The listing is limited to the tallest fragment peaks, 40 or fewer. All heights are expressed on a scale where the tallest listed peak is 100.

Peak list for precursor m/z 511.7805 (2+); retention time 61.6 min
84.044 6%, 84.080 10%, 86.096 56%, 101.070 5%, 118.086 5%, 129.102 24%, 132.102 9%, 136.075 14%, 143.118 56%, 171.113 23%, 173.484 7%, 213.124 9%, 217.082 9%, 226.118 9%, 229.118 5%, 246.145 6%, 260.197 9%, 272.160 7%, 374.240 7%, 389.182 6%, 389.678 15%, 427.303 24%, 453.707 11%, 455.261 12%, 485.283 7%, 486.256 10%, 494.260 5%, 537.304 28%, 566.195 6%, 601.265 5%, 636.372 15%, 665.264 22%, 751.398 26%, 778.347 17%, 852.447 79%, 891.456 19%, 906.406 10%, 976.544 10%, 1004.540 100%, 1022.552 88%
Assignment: GLTDVYNKI, 0.99
PTMs: none
Calculated mass: 1021.5444 Da
Error: +2.0 ppm
Matched intensity: 59%
Cleavages seen: 7 of 8
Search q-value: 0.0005
Order not shown by the fragments: G1-L2
Fragment annotation:
84.044 6% (?), 84.080 10% (immonium K-17), 86.096 56% (immonium L/I), 101.070 5% (?), 118.086 5% (?), 129.102 24% (?), 132.102 9% (y1), 136.075 14% (immonium Y), 143.118 56% (a2), 171.113 23% (b2), 173.484 7% (?), 213.124 9% (?), 217.082 9% (internal-TD), 226.118 9% (?), 229.118 5% (?), 246.145 6% (?), 260.197 9% (y2), 272.160 7% (b3), 374.240 7% (y3), 389.182 6% (?), 389.678 15% (?), 427.303 24% (?), 453.707 11% (?), 455.261 12% (?), 485.283 7% (?), 486.256 10% (b5), 494.260 5% (?), 537.304 28% (y4), 566.195 6% (?), 601.265 5% (?), 636.372 15% (y5), 665.264 22% (?), 751.398 26% (y6), 778.347 17% (?), 852.447 79% (y7), 891.456 19% (b8), 906.406 10% (?), 976.544 10% (?), 1004.540 100% (?), 1022.552 88% (prec)

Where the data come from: This sample is of Homo sapiens origin. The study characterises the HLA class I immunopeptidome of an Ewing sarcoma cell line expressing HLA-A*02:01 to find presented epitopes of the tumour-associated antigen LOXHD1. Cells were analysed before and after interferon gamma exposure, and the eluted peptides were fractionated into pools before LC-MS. The sample: run type: fraction series; strain: SK-N-MC expressing HLA-A*02:01; material: cells; health: Ewing sarcoma; treatment: untreated; extract: HLA class I peptides (bb7.2 immunoprecipitation); fraction: 9. Keep in mind that nobody digested this sample with a protease before measuring it. MS used: Orbitrap Fusion.